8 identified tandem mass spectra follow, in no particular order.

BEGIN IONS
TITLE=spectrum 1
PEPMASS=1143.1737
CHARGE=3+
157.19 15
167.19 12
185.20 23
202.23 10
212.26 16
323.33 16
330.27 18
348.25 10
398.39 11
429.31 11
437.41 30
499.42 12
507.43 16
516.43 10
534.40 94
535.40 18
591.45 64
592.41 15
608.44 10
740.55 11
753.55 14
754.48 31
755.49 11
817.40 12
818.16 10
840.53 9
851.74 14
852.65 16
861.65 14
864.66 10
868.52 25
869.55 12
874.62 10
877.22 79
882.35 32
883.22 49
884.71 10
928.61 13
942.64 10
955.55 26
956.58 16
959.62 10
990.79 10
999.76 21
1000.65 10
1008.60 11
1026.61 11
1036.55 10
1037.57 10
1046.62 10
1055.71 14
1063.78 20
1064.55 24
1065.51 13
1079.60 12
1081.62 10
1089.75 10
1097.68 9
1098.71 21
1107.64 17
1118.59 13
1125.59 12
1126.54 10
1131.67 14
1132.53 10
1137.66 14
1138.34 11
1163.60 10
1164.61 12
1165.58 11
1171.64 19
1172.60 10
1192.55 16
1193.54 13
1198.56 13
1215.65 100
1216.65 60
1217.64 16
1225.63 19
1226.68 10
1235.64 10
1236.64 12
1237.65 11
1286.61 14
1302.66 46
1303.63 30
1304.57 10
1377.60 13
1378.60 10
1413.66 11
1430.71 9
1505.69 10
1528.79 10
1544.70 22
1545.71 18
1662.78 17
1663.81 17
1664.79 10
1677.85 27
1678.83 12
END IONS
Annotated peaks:
* 212.26 = y2
* 437.41 = y4
* 534.40 = y5
* 591.45 = y6
* 754.48 = y7
* 868.52 = y8
* 955.55 = y9
* 1118.59 = y10
* 1215.65 = y11
* 608.44 = y11^2
* 1302.66 = y12
* 1430.71 = y13
* 185.20 = b2
* 348.25 = b3
* 840.53 = b8
* 1064.55 = b10
* 1192.55 = b11
* 1377.60 = b13
* 1505.69 = b14
* 753.55 = b14^2
* 817.40 = b15^2
* 942.64 = b17^2
* 999.76 = b18^2
* 1063.78 = b19^2
* 167.19 = b2-H2O
* 157.19 = a2
* 1036.55 = a10
* 1164.61 = a11
* 1544.70 = y14 or b28^2
* 535.40 = y5+i
* 592.41 = y6+i
* 755.49 = y7+i
* 869.55 = y8+i
* 956.58 = y9+i
* 1065.51 = b10+i
* 1193.54 = b11+i
* 1216.65 = y11+i
* 1303.63 = y12+i
* 1378.60 = b13+i
Top hit: PSYGSGYQSHQGQQQSYNQSPYSNYGPPQGK(+8.01) (prob. 99%)
Explained intensity: 50%

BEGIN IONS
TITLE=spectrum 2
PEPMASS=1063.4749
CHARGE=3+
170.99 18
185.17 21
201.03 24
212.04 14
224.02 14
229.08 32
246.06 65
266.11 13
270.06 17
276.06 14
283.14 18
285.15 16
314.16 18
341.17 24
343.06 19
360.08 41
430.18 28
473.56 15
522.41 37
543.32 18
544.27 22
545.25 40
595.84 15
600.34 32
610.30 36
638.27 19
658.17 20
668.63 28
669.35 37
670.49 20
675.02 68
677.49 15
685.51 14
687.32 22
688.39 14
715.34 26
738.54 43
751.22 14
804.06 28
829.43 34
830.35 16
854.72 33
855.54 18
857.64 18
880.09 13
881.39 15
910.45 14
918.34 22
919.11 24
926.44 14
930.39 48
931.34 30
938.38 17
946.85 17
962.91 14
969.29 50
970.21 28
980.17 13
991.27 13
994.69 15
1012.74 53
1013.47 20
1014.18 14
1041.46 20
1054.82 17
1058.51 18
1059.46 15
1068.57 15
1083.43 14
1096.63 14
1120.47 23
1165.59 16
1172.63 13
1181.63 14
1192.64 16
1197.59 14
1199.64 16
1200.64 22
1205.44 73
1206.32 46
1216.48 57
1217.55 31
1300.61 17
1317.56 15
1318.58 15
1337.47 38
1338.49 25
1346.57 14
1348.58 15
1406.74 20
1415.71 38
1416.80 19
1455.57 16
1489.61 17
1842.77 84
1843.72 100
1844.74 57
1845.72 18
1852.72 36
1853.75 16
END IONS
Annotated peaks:
* 283.14 = y2
* 430.18 = y3
* 545.25 = y4
* 715.34 = y6
* 829.43 = y7
* 930.39 = y8
* 1058.51 = y9
* 1216.48 = y11
* 1317.56 = y12
* 1096.63 = y21^2
* 246.06 = b2
* 360.08 = b3
* 544.27 = b5
* 1181.63 = b11
* 266.11 = y2-NH3
* 1041.46 = y9-NH3
* 1300.61 = y12-NH3
* 343.06 = b3-NH3
* 229.08 = b2-NH3 or b4^2
* 830.35 = y7+i
* 931.34 = y8+i
* 1059.46 = y9+i
* 1217.55 = y11+i
* 1318.58 = y12+i
Top hit: MNNPSETSK(+8.01)PSMESGDGNTGTQTNGLDFQK(+8.01) (prob. 99%)
Explained intensity: 25%

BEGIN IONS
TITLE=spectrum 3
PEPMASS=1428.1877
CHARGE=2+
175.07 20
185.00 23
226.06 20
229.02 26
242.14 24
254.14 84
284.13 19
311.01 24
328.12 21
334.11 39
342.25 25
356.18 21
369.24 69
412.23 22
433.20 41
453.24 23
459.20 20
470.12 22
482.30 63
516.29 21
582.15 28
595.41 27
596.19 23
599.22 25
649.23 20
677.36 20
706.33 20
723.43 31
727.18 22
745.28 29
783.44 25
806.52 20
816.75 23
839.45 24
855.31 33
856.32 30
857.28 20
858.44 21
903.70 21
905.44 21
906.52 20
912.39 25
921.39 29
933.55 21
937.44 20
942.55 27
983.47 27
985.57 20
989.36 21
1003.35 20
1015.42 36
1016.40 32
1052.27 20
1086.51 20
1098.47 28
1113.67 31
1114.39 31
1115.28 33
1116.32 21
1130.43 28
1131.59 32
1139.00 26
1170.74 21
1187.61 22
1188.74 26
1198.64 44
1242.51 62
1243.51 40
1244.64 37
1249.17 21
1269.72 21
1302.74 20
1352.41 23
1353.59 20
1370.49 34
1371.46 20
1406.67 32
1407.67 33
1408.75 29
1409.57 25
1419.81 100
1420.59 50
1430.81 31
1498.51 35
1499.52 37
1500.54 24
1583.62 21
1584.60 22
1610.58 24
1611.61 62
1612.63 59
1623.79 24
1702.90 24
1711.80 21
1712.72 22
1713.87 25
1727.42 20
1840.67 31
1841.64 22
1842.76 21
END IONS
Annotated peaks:
* 254.14 = y2
* 369.24 = y3
* 482.30 = y4
* 595.41 = y5
* 723.43 = y6
* 1015.42 = y8
* 1130.43 = y9
* 855.31 = b7
* 983.47 = b8
* 1114.39 = b9
* 1242.51 = b10
* 1370.49 = b11
* 1498.51 = b12
* 1611.61 = b13
* 806.52 = b13^2
* 1840.67 = b15
* 1187.61 = b19^2
* 706.33 = y6-NH3
* 1352.41 = b11-H2O
* 433.20 = a4
* 1086.51 = a9
* 1243.51 = b10+i
* 1353.59 = b11-H2O+i
* 1371.46 = b11+i
* 1499.52 = b12+i
* 1612.63 = b13+i
* 1841.64 = b15+i
Top hit: EMAEIR(+10.01)DQMQQQLNDYEQLLDVK(+8.01) (prob. 99%)
Explained intensity: 35%

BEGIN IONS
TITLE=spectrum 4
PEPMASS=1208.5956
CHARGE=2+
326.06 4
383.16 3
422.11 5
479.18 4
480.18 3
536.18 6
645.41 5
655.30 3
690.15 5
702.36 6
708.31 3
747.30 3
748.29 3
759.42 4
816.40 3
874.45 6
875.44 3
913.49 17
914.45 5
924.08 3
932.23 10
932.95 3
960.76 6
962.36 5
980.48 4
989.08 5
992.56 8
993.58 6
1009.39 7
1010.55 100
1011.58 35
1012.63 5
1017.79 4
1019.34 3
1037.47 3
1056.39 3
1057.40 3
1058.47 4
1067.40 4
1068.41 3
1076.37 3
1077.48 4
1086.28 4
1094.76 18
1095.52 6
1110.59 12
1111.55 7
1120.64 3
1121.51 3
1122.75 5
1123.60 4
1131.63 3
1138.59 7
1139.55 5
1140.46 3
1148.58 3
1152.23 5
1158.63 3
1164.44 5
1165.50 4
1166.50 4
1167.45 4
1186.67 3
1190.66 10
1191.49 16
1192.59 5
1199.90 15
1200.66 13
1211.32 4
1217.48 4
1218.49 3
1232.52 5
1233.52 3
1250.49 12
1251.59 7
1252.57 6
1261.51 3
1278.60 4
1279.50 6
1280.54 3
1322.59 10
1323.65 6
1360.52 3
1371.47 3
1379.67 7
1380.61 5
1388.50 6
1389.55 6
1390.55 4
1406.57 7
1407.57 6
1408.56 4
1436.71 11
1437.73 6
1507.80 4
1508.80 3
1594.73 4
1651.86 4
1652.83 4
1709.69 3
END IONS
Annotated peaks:
* 645.41 = y6
* 702.36 = y7
* 759.42 = y8
* 816.40 = y9
* 913.49 = y10
* 1010.55 = y11
* 1138.59 = y12
* 1322.59 = y14
* 1379.67 = y15
* 1436.71 = y16
* 1507.80 = y17
* 1594.73 = y18
* 1651.86 = y19
* 932.23 = y22^2
* 1094.76 = y27^2
* 326.06 = b5
* 383.16 = b6
* 708.31 = b11
* 1037.47 = b16
* 1191.49 = b18
* 1278.60 = b19
* 1406.57 = b20
* 992.56 = y11-H2O
* 1120.64 = y12-H2O
* 422.11 = b7-H2O
* 479.18 = b8-H2O
* 536.18 = b9-H2O
* 747.30 = b12-H2O
* 962.36 = b15-H2O
* 1019.34 = b16-H2O
* 1076.37 = b17-H2O
* 1388.50 = b20-H2O
* 1009.39 = a16
* 1250.49 = a19
* 1199.90 = precursor-H2O^2
* 914.45 = y10+i
* 1011.58 = y11+i
* 1139.55 = y12+i
* 1192.59 = b18+i
* 1323.65 = y14+i
* 1380.61 = y15+i
* 1407.57 = b20+i
* 1437.73 = y16+i
* 1508.80 = y17+i
* 1652.83 = y19+i
Top hit: GGGGPGGGGPGGGSAGGPSQPPGGGGPGIR(+10.01)K(+8.01) (prob. 99%)
Explained intensity: 62%

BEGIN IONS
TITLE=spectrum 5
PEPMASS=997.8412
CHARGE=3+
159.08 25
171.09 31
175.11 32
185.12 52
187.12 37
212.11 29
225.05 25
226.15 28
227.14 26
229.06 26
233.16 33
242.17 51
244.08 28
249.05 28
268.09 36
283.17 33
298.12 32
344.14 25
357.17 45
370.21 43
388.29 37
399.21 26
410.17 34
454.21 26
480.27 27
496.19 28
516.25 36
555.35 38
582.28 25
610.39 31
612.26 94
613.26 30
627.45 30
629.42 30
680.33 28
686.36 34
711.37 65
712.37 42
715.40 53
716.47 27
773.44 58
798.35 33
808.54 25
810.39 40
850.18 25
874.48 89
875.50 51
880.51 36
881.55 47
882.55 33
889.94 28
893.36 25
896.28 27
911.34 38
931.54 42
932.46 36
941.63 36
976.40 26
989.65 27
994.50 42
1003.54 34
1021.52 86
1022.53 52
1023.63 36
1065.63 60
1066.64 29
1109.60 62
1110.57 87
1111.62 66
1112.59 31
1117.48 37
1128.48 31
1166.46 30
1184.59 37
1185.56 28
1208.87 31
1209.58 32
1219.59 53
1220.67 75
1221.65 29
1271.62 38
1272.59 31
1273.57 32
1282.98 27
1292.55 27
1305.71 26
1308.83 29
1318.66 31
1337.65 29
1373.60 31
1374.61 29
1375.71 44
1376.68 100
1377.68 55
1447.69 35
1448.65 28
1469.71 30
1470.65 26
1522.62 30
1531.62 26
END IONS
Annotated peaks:
* 212.11 = y2
* 283.17 = y3
* 370.21 = y4
* 555.35 = y6
* 612.26 = y7
* 711.37 = y8
* 810.39 = y9
* 881.55 = y10
* 994.50 = y11
* 1219.59 = y13
* 1447.69 = y15
* 1065.63 = y21^2
* 1209.58 = y24^2
* 1282.98 = y25^2
* 1318.66 = y26^2
* 1375.71 = y27^2
* 242.17 = b2
* 357.17 = b3
* 480.27 = y5-H2O
* 225.05 = b2-NH3
* 410.17 = b4-H2O
* 613.26 = y7+i
* 882.55 = y10+i
* 1448.65 = y15+i
Top hit: LQDAFSSIGQSC(+57.02)HLDLPQIAVVGGQSAGK(+8.01) (prob. 99%)
Explained intensity: 26%

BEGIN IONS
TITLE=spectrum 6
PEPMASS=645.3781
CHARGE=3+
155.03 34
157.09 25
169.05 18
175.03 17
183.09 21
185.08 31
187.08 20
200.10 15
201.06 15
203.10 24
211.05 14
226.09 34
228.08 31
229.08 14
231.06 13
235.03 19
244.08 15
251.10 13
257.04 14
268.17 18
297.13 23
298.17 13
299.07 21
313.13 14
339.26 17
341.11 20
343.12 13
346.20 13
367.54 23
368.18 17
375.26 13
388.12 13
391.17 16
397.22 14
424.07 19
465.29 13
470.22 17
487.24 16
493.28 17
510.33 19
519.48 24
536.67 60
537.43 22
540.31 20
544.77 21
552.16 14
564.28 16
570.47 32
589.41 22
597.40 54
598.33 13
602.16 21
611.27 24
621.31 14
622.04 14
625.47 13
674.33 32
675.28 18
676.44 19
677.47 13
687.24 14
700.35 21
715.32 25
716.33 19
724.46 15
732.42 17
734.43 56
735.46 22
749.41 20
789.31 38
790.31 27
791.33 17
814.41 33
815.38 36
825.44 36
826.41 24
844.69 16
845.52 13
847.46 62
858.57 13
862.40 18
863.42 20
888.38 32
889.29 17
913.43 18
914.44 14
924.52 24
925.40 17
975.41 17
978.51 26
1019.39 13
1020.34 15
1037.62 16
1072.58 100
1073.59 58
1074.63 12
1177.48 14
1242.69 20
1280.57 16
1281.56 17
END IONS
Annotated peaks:
* 185.08 = y1
* 298.17 = y2
* 397.22 = y3
* 510.33 = y4
* 597.40 = y5
* 734.43 = y6
* 847.46 = y7
* 1072.58 = y9
* 536.67 = y9^2
* 1242.69 = y11
* 622.04 = y11^2
* 570.47 = y16^3
* 169.05 = b2
* 226.09 = b3
* 493.28 = b6
* 564.28 = b7
* 749.41 = b9
* 375.26 = b9^2
* 862.40 = b10
* 674.33 = b8-H2O
* 465.29 = a6
* 598.33 = y5+i
* 735.46 = y6+i
* 1073.59 = y9+i
Top hit: APGPGLAQGLPQLHSLVLR(+10.01) (prob. 99%)
Explained intensity: 34%

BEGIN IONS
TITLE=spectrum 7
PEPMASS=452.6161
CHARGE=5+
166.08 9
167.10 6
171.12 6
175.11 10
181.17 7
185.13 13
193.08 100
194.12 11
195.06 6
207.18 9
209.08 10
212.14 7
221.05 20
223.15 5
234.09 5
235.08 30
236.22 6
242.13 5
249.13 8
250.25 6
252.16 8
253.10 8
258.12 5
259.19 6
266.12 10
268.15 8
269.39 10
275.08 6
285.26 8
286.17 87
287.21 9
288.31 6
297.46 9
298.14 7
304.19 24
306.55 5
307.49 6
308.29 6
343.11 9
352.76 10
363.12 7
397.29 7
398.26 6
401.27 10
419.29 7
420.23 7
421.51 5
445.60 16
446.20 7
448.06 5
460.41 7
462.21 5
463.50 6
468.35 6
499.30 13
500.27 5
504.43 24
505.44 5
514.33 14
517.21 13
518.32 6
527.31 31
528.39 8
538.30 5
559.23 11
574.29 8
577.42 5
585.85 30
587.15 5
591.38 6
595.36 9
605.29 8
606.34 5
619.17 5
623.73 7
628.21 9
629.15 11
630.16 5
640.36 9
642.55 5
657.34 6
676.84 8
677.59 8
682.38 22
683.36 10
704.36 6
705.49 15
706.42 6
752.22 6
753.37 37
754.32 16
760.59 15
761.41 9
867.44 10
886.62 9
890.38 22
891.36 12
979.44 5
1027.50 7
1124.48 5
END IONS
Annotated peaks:
* 185.13 = y1
* 286.17 = y2
* 401.27 = y3
* 538.30 = y4
* 595.36 = y5
* 682.38 = y6
* 753.37 = y7
* 890.38 = y8
* 1027.50 = y9
* 514.33 = y9^2
* 628.21 = y11^2
* 705.49 = y13^2
* 559.23 = y15^3
* 886.62 = y16^2
* 221.05 = b2
* 268.15 = y2-H2O
* 704.36 = b7-H2O
* 193.08 = a2
* 683.36 = y6+i
* 754.32 = y7+i
* 891.36 = y8+i
Top hit: GYLGPPHQGPPMHHASGHDTR(+10.01) (prob. 99%)
Explained intensity: 40%

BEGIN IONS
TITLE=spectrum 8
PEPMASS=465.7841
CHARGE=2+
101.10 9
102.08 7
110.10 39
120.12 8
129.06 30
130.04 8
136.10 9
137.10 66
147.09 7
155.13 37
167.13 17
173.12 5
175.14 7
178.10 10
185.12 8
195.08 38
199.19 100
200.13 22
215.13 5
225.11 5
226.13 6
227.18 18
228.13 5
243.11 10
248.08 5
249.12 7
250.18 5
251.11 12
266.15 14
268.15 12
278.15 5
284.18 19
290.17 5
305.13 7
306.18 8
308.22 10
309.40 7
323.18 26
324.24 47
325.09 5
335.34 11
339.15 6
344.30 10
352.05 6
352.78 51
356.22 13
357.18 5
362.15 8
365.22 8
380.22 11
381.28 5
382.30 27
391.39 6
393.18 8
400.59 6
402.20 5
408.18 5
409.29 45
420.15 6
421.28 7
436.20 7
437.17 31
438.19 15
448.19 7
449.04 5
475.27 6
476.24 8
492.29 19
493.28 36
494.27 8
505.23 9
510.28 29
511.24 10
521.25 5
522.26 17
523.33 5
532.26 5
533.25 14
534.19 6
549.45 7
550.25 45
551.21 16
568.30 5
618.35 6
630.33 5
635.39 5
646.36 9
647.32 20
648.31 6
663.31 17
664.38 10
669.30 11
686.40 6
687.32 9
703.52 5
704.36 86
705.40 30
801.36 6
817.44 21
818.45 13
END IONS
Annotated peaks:
* 155.13 = y1
* 268.15 = y2
* 382.30 = y3
* 510.28 = y4
* 647.32 = y5
* 324.24 = y5^2
* 704.36 = y6
* 352.78 = y6^2
* 817.44 = y7
* 409.29 = y7^2
* 227.18 = b2
* 284.18 = b3
* 421.28 = b4
* 663.31 = b6
* 137.10 = y1-H2O
* 251.11 = y2-NH3
* 365.22 = y3-NH3
* 493.28 = y4-NH3
* 630.33 = y5-NH3
* 687.32 = y6-NH3
* 266.15 = b3-H2O
* 532.26 = b5-NH3
* 646.36 = b6-NH3
* 199.19 = a2
* 521.25 = a5
* 110.10 = H immonium
* 494.27 = y4-NH3+i
* 511.24 = y4+i
* 648.31 = y5+i
* 705.40 = y6+i
* 818.45 = y7+i
Top hit: LLGHQNLK(+8.01) (prob. 99%)
Explained intensity: 54%

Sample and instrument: Sampled organism(s): Homo sapiens. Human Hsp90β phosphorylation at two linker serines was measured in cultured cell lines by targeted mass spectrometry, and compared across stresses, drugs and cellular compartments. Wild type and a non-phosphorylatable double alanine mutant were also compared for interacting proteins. Instrument: Orbitrap Fusion. Low-resolution MS/MS; allow 0.5 m/z on fragment masses.